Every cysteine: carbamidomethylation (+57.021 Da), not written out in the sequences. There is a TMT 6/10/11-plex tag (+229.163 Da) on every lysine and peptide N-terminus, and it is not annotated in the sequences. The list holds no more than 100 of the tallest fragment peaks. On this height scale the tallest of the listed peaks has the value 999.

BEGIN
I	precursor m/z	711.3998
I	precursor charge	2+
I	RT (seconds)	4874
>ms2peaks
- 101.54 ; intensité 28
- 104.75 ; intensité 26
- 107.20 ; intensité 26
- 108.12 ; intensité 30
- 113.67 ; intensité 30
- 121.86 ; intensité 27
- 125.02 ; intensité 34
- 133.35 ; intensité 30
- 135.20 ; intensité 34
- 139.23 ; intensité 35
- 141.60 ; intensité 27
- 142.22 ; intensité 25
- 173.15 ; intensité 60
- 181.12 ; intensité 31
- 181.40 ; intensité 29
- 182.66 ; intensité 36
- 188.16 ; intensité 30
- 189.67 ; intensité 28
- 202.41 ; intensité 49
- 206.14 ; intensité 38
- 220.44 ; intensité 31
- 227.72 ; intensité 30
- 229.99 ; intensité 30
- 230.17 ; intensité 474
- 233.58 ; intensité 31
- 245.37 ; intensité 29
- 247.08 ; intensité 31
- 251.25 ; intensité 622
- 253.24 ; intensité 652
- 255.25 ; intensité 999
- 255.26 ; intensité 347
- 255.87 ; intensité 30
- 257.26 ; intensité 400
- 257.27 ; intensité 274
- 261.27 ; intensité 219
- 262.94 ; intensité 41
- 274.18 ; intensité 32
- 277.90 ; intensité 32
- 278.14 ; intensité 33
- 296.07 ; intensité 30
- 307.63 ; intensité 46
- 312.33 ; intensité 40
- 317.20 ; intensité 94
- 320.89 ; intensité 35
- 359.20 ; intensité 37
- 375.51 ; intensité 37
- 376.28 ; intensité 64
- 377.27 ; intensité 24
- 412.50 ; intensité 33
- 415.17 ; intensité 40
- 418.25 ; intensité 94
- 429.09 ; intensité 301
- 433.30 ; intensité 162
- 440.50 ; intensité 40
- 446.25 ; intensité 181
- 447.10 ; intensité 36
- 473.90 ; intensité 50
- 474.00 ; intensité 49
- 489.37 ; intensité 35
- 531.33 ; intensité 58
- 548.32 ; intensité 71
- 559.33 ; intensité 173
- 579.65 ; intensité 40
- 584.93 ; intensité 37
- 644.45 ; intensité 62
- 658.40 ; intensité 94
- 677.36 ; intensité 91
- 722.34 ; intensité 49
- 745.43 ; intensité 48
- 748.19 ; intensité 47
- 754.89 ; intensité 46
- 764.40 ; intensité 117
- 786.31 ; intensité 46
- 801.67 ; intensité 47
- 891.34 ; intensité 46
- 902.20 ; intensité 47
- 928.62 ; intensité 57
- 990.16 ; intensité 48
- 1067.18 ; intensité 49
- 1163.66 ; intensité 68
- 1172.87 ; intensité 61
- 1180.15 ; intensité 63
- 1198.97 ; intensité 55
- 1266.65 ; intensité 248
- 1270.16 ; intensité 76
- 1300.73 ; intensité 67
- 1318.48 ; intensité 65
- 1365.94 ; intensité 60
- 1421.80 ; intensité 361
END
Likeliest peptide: SELVSEDGK [high, 90%]
Chemical formula: C55[13C]8H106N12[15N]2O22
Calculated monoisotopic mass: 1420.7815 Da
Mass error: +2.5 ppm
Bonds covered: 8 of 8
Source protein: Guanine nucleotide exchange factor MSS4 (A0A3Q2DVE0)
Position in protein: 14-22
Precursor neutral mass: 1420.785 Da
Annotation:
230.17  intact tag
1421.80  p
446.25  b2
559.33  b3
433.30  y2
764.40  y5
317.20  b1
418.25  a2
658.40  b4
677.36  y4
548.32  y3
376.28  y1
531.33  a3
745.43  b5

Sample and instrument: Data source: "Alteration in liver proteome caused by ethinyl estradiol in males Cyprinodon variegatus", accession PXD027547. The origin of the sample is Cyprinodon variegatus. The sample: run type: fraction series; material: liver; sex: male; TMT mix: 5 ethinyl estradiol 100 ng/L pools and 5 solvent control (DMSO) pools; time: 7 days exposure. The enzyme used for digestion was trypsin. The measurements were made on LTQ Orbitrap Elite.